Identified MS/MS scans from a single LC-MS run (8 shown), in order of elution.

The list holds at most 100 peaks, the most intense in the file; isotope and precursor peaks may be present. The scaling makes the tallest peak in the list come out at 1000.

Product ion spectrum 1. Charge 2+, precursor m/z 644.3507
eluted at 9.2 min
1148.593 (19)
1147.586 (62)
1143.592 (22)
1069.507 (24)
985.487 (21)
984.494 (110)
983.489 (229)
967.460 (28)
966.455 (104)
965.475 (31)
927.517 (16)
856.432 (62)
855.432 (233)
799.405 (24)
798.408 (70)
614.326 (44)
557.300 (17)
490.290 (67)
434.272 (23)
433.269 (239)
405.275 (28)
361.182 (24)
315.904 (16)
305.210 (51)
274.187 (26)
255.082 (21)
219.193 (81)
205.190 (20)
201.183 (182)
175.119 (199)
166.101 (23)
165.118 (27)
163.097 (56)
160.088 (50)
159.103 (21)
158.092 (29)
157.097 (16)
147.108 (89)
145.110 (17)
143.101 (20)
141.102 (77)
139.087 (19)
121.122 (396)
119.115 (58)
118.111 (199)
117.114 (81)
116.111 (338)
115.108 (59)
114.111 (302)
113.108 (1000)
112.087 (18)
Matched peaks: 175.12 = y1+ +R, 361.18 = y3+ +GE, 557.30 = y5+ +PV, 614.33 = y6+ +G, 798.41 = y8+ +PS, 855.43 = y9+ +G, 433.27 = b1+ +(itraq8)-Q, 490.29 = b2+ +G, 927.52 = b7+, 158.09 = y1-NH3+, 405.28 = a1+, 157.10 = int. VG, 112.09 = R-NH3 immonium, 305.21 = cleaved tag, 113.11 = reporter ion, 114.11 = reporter ion, 115.11 = reporter ion, 116.11 = reporter ion, 117.11 = reporter ion, 118.11 = reporter ion, 119.12 = reporter ion, 121.12 = reporter ion, 434.27 = b1+ isotope, 799.41 = y8+ isotope, 856.43 = y9+ isotope
Rank 1: (itraq8)-QGPSGPVGER
Assignment confidence: firm
Chemical formula: C47[13C]7H90N17[15N]O18; Explained intensity: 72%

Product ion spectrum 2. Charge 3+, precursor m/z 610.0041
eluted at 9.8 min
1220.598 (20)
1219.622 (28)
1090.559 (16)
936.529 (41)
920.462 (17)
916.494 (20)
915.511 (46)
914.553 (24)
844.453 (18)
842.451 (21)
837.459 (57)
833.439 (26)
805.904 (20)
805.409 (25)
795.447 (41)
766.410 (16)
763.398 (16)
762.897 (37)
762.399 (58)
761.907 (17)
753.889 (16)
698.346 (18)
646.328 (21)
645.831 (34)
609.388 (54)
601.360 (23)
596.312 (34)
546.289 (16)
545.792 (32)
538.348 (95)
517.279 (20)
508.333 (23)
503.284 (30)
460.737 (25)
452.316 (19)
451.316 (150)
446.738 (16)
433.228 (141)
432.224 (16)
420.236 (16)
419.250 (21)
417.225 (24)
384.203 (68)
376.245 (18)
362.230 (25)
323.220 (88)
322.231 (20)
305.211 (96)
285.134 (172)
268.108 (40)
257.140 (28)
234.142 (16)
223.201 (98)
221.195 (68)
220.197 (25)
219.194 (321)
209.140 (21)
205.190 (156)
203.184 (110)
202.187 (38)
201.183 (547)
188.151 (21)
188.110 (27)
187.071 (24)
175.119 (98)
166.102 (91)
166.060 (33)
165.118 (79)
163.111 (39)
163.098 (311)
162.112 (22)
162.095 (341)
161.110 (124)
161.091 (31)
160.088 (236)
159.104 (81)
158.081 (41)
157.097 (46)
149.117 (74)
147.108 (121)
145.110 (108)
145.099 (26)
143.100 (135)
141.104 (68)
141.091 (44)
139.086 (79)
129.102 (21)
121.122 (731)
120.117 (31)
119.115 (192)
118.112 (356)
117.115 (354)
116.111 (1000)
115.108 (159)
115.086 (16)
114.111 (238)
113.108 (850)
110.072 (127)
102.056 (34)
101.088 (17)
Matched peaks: 451.32 = y1+ +K(itraq8), 538.35 = y2+ +S, 795.45 = y5+ +GEA, 419.25 = b1+ +(itraq8)-N, 833.44 = b4+ +REE, 417.23 = b4++, 920.46 = b5+ +S, 460.74 = b5++, 517.28 = b6++ +L, 545.79 = b7++ +G, 1219.62 = b8+ +E, 645.83 = b9++ +A, 102.06 = E immonium, 305.21 = cleaved tag, 113.11 = reporter ion, 114.11 = reporter ion, 115.11 = reporter ion, 116.11 = reporter ion, 117.12 = reporter ion, 118.11 = reporter ion, 119.12 = reporter ion, 120.12 = reporter ion, 121.12 = reporter ion, 452.32 = y1+ isotope, 546.29 = b7++ isotope, 646.33 = b9++ isotope
Rank 1: (itraq8)-NREESLGEASK(itraq8)
Assignment confidence: good
Chemical formula: C62[13C]14H130N22[15N]2O27; Explained intensity: 47%

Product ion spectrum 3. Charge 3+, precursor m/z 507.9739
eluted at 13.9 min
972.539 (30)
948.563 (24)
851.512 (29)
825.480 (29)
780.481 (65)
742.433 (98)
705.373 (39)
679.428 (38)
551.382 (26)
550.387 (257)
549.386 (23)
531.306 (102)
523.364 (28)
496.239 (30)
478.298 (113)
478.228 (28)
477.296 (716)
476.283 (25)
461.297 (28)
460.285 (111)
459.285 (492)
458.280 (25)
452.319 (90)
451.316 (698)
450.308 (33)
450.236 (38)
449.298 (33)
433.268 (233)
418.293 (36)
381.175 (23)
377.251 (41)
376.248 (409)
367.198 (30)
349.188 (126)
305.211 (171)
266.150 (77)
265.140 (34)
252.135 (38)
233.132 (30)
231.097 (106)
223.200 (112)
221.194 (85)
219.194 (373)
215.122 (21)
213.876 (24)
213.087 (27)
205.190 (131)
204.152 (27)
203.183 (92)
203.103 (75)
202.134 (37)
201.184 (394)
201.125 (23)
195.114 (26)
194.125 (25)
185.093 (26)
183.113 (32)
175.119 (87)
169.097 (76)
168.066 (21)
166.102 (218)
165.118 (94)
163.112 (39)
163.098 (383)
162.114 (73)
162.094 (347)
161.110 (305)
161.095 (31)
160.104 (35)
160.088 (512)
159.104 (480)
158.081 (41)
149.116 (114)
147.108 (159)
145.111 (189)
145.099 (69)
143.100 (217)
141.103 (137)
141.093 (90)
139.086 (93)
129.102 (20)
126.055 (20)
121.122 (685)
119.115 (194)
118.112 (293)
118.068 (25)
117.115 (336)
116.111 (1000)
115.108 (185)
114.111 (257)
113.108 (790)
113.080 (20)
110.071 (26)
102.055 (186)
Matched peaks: 451.32 = y1+ +K(itraq8), 550.39 = y2+ +V, 679.43 = y3+ +E, 780.48 = y4+ +T, 851.51 = y5+ +A, 948.56 = y6+ +P, 376.25 = b1+ +(itraq8)-A, 477.30 = b2+ +T, 742.43 = b5+ +PPA, 972.54 = b7+ +TE, 459.29 = b2-H2O+, 825.48 = b6-H2O+, 449.30 = a2+, 266.15 = int. PPA, 367.20 = int. TPPA, 496.24 = int. PPATE, 102.06 = E immonium, 305.21 = cleaved tag, 113.11 = reporter ion, 114.11 = reporter ion, 115.11 = reporter ion, 116.11 = reporter ion, 117.12 = reporter ion, 118.11 = reporter ion, 119.12 = reporter ion, 121.12 = reporter ion, 377.25 = b1+ isotope, 452.32 = y1+ isotope, 460.29 = b2-H2O+ isotope, 478.30 = b2+ isotope
Rank 1: (itraq8)-ATPPATEVK(itraq8)
Assignment confidence: firm
Chemical formula: C54[13C]14H116N16[15N]2O20; Explained intensity: 54%

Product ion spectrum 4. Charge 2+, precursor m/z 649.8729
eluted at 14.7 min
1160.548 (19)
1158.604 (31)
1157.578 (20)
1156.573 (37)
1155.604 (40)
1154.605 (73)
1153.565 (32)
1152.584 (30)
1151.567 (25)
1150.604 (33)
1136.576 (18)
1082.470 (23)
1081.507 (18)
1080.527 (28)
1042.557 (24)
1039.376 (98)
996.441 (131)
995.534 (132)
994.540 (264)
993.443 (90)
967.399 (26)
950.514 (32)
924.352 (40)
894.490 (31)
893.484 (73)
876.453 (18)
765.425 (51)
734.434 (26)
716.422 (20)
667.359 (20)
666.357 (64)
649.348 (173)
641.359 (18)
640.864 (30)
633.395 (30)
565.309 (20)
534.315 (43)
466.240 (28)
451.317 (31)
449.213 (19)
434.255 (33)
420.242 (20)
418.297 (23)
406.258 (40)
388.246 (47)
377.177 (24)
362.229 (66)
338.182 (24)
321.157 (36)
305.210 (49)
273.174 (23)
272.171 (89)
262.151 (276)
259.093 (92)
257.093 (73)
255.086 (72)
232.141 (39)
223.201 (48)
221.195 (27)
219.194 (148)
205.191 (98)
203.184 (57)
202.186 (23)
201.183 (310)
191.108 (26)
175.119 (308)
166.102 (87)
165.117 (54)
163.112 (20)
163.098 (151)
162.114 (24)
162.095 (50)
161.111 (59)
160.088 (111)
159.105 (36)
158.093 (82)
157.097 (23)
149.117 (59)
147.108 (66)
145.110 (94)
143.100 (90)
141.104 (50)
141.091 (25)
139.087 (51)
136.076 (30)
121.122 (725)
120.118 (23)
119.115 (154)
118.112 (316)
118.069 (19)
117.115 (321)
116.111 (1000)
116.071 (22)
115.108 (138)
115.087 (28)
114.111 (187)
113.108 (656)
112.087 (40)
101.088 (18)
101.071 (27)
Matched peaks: 175.12 = y1+ +R, 338.18 = y2+ +Y, 466.24 = y3+ +Q, 565.31 = y4+ +V, 666.36 = y5+ +T, 765.43 = y6+ +V, 893.48 = y7+ +Q, 406.26 = b1+ +(itraq8)-T, 534.32 = b2+ +Q, 734.43 = b4+ +VT, 158.09 = y1-NH3+, 321.16 = y2-NH3+, 449.21 = y3-NH3+, 876.45 = y7-NH3+, 716.42 = b4-H2O+, 640.86 = precursor-H2O++, 101.07 = Q immonium, 112.09 = R-NH3 immonium, 136.08 = Y immonium, 305.21 = cleaved tag, 113.11 = reporter ion, 114.11 = reporter ion, 115.11 = reporter ion, 116.11 = reporter ion, 117.12 = reporter ion, 118.11 = reporter ion, 119.12 = reporter ion, 120.12 = reporter ion, 121.12 = reporter ion, 667.36 = y5+ isotope, 894.49 = y7+ isotope
Rank 1: (itraq8)-TQVTVQYR
Assignment confidence: firm
Chemical formula: C50[13C]7H95N16[15N]O17; Explained intensity: 52%

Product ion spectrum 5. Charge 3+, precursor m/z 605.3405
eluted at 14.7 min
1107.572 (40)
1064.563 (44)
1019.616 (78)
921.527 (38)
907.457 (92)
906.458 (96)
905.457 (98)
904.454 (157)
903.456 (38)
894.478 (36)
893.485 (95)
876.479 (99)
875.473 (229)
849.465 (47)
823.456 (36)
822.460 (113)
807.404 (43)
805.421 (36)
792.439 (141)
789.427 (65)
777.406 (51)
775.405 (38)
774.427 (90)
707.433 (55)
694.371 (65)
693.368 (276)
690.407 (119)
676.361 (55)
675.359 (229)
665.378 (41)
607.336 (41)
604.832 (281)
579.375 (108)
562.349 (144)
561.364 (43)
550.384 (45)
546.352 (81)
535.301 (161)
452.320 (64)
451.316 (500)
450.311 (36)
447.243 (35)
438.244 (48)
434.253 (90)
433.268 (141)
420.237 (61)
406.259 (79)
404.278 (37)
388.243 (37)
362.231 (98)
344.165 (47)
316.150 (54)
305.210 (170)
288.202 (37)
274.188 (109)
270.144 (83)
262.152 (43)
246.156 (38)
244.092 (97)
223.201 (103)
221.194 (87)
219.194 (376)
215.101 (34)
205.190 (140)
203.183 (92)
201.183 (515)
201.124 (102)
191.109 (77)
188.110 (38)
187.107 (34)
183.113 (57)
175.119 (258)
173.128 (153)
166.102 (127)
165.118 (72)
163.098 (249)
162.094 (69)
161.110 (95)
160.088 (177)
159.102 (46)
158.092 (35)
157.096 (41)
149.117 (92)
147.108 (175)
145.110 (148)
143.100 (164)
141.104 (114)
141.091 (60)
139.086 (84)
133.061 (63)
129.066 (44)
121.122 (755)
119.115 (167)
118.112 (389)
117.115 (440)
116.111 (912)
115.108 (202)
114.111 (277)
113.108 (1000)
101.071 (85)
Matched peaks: 451.32 = y1+ +K(itraq8), 579.38 = y2+ +Q, 707.43 = y3+ +Q, 822.46 = y4+ +D, 921.53 = y5+ +V, 406.26 = b1+ +(itraq8)-T, 535.30 = b2+ +E, 693.37 = b4+ +AS, 792.44 = b5+ +V, 893.49 = b6+ +T, 1107.57 = b8+ +VD, 561.36 = y2-H2O+, 562.35 = y2-NH3+, 690.41 = y3-NH3+, 675.36 = b4-H2O+, 774.43 = b5-H2O+, 875.47 = b6-H2O+, 665.38 = a4+, 316.15 = int. TVD, 101.07 = Q immonium, 305.21 = cleaved tag, 113.11 = reporter ion, 114.11 = reporter ion, 115.11 = reporter ion, 116.11 = reporter ion, 117.12 = reporter ion, 118.11 = reporter ion, 119.12 = reporter ion, 121.12 = reporter ion, 452.32 = y1+ isotope, 676.36 = b4-H2O+ isotope, 694.37 = b4+ isotope, 823.46 = y4+ isotope, 876.48 = b6-H2O+ isotope
Rank 1: (itraq8)-TEASVTVDQQK(itraq8)
Assignment confidence: firm
Chemical formula: C63[13C]14H132N20[15N]2O27; Explained intensity: 53%

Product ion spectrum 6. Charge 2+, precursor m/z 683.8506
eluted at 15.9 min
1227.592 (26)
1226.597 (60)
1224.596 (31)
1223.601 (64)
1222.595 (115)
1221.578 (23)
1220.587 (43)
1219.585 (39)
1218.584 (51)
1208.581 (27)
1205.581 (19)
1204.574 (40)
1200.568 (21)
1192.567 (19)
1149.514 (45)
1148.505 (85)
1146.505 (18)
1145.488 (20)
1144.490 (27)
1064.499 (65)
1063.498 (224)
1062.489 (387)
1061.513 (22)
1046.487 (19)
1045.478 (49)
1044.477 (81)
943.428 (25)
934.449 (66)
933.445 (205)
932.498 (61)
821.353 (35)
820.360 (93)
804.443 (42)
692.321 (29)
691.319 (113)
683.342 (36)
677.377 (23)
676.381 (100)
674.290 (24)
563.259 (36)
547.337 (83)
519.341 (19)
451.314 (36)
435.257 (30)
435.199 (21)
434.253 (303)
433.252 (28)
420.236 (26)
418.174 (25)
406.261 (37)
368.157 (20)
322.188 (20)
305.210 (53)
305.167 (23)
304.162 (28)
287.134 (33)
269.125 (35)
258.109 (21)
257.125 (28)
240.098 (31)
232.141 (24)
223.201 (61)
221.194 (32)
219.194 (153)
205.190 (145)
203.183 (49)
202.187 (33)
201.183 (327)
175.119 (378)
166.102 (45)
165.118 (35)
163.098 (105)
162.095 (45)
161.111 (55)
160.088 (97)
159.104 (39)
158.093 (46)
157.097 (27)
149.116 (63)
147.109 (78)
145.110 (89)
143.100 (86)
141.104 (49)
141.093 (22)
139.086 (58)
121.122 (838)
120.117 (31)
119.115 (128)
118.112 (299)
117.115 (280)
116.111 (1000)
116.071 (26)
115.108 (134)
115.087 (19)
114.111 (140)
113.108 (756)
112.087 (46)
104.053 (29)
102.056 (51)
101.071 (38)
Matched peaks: 175.12 = y1+ +R, 304.16 = y2+ +E, 435.20 = y3+ +M, 563.26 = y4+ +Q, 691.32 = y5+ +Q, 820.36 = y6+ +E, 933.45 = y7+ +I, 434.25 = b1+ +(itraq8)-E, 547.34 = b2+ +I, 676.38 = b3+ +E, 804.44 = b4+ +Q, 932.50 = b5+ +Q, 1192.57 = b7+ +ME, 158.09 = y1-NH3+, 287.13 = y2-NH3+, 418.17 = y3-NH3+, 674.29 = y5-NH3+, 406.26 = a1+, 519.34 = a2+, 101.07 = Q immonium, 102.06 = E immonium, 104.05 = M immonium, 112.09 = R-NH3 immonium, 305.21 = cleaved tag, 113.11 = reporter ion, 114.11 = reporter ion, 115.11 = reporter ion, 116.11 = reporter ion, 117.12 = reporter ion, 118.11 = reporter ion, 119.12 = reporter ion, 120.12 = reporter ion, 121.12 = reporter ion, 435.26 = b1+ isotope, 692.32 = y5+ isotope, 934.45 = y7+ isotope
Rank 1: (itraq8)-EIEQQMER
Assignment confidence: firm
Chemical formula: C49[13C]7H95N16[15N]O20S; Explained intensity: 60%

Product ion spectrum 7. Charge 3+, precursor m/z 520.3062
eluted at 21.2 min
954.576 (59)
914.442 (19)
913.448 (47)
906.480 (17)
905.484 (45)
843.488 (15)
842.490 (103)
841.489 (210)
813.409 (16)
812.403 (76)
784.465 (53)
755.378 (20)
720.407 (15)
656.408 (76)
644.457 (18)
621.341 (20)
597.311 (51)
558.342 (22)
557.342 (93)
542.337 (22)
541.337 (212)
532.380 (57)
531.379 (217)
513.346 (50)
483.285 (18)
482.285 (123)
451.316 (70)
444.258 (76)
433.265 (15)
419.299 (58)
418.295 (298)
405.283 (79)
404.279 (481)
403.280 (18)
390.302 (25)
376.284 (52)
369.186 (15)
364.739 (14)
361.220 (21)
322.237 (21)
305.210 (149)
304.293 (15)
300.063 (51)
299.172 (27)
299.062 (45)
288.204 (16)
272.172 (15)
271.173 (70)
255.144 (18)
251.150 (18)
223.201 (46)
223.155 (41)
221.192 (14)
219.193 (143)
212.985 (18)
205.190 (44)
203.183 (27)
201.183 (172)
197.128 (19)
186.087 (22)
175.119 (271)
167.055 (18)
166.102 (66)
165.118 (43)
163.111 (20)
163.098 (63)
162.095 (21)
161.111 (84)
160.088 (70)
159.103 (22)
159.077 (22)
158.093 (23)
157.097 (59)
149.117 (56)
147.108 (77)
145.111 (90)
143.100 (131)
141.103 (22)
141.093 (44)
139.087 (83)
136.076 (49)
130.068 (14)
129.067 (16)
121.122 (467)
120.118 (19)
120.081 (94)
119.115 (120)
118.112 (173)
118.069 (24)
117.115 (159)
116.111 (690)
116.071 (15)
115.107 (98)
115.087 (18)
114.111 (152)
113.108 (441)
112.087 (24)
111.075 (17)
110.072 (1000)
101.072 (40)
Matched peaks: 175.12 = y1+ +R, 361.22 = y3+ +SV, 621.34 = y5+ +IM(ox), 720.41 = y6+ +V, 905.48 = y8+ +GQ, 404.28 = b1+ +(itraq8)-V, 541.34 = b2+ +H, 271.17 = b2++, 158.09 = y1-NH3+, 444.26 = y4-CH4SO+, 557.34 = y5-CH4SO+, 656.41 = y6-CH4SO+, 784.47 = y7-CH4SO+, 841.49 = y8-CH4SO+, 954.58 = y9-CH4SO+, 376.28 = a1+, 513.35 = a2+, 299.17 = int. IGQ, 101.07 = Q immonium, 110.07 = H immonium, 112.09 = R-NH3 immonium, 305.21 = cleaved tag, 113.11 = reporter ion, 114.11 = reporter ion, 115.11 = reporter ion, 116.11 = reporter ion, 117.12 = reporter ion, 118.11 = reporter ion, 119.12 = reporter ion, 120.12 = reporter ion, 121.12 = reporter ion, 111.08 = H immonium isotope, 405.28 = b1+ isotope, 542.34 = b2+ isotope, 558.34 = y5-CH4SO+ isotope, 842.49 = y8-CH4SO+ isotope, 843.49 = y8-CH4SO+ 2nd isotope, 906.48 = y8+ isotope
Rank 1: (itraq8)-VHIGQVIM(ox)SVR
Assignment confidence: firm
Chemical formula: C61[13C]7H119N20[15N]O18S; Explained intensity: 64%

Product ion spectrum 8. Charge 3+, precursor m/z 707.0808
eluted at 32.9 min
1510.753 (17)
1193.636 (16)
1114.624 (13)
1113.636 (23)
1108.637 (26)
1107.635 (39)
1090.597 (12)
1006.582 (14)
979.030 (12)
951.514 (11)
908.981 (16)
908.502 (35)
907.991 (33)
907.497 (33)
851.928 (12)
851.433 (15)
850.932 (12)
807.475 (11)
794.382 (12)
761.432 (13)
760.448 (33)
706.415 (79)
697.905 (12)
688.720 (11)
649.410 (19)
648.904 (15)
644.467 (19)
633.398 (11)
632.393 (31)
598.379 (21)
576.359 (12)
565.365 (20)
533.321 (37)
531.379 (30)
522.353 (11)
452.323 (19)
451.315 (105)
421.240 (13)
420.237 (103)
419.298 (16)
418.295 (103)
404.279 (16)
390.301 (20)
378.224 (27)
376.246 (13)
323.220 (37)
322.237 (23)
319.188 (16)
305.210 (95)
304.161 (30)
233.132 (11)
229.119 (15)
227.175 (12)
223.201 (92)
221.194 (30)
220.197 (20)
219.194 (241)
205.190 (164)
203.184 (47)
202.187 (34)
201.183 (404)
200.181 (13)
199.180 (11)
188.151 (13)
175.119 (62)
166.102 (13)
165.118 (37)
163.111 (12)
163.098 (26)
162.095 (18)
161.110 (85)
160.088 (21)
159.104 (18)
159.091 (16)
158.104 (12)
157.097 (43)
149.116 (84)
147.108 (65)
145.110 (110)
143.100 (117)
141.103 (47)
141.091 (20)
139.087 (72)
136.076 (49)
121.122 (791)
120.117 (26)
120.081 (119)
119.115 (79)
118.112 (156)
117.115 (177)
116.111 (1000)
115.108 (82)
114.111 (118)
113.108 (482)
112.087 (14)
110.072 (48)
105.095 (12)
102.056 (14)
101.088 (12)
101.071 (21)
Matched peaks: 451.32 = y1+ +K(itraq8), 598.38 = y2+ +F, 1113.64 = y6+, 420.24 = b1+ +(itraq8)-D, 533.32 = b2+ +I, 632.39 = b3+ +V, 760.45 = b4+ +Q, 1006.58 = b6+ +FV, 101.07 = Q immonium, 112.09 = R-NH3 immonium, 305.21 = cleaved tag, 113.11 = reporter ion, 114.11 = reporter ion, 115.11 = reporter ion, 116.11 = reporter ion, 117.12 = reporter ion, 118.11 = reporter ion, 119.12 = reporter ion, 120.12 = reporter ion, 121.12 = reporter ion, 421.24 = b1+ isotope, 452.32 = y1+ isotope, 633.40 = b3+ isotope
Rank 1: (itraq8)-DIVQFVPFRDFK(itraq8)
Assignment confidence: good
Chemical formula: C87[13C]14H155N23[15N]2O24; Explained intensity: 53%

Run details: Biological source: Acanthochromis polyacanthus. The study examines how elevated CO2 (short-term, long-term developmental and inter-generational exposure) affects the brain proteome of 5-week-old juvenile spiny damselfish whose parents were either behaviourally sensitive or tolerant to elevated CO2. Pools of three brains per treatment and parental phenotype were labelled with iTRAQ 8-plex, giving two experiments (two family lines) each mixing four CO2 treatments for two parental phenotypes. Conditions of this sample: material: whole brain; time: juvenile, 5 weeks old; extract: protein, tryptic peptides, SCX fractionated; mixed channels: control and elevated CO2 (short-term, long-term, inter-generational) for sensitive and tolerant parental phenotypes. The enzyme used for digestion was trypsin. Instrument of acquisition: Q Exactive HF.